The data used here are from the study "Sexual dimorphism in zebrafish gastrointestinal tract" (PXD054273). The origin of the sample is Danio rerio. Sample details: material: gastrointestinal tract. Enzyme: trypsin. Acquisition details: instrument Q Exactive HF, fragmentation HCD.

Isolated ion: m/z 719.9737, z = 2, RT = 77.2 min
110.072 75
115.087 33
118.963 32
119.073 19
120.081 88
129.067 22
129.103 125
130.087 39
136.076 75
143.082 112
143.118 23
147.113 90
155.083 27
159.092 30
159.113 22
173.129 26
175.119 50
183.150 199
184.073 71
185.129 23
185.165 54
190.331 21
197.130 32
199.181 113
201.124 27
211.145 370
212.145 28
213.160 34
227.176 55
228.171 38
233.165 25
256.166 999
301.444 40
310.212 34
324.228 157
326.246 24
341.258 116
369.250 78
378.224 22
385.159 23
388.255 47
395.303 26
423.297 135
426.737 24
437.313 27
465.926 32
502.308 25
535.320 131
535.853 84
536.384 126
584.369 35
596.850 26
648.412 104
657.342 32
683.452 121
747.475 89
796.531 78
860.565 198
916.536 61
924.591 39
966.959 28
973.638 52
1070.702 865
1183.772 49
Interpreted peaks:
a2+	115.09
Imm-F	120.08
y1-H2O+	129.10
y1-NH3+	130.09
b2+	143.08
y1+	147.11
int. IP-CO	183.15
int. AL	185.13
int. LV-CO	185.17
int. LI-CO	199.18
int. IP	211.15
int. LV	213.16
int. LI	227.18
a3+	228.17
b3+	256.17
int. LIP	324.23
int. ILV	326.25
a4+	341.26
b4+	369.25
y3+	388.26
int. PILV	423.30
int. LIPI	437.31
y4+	535.32
y9++	535.85
int. PILVL	536.38
y5+	648.41
int. PILVLF	683.45
y6+	747.48
y7+	860.57
y8+	973.64
y9+	1070.70
y10+	1183.77
Sequence: AALIPILVLFLQK (0.99)
Mods: none
Elemental formula: C72H123N15O15
Monoisotopic mass: 1437.9323 Da
Explained intensity: 81%
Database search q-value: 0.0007
Precursor neutral mass: 1437.933 Da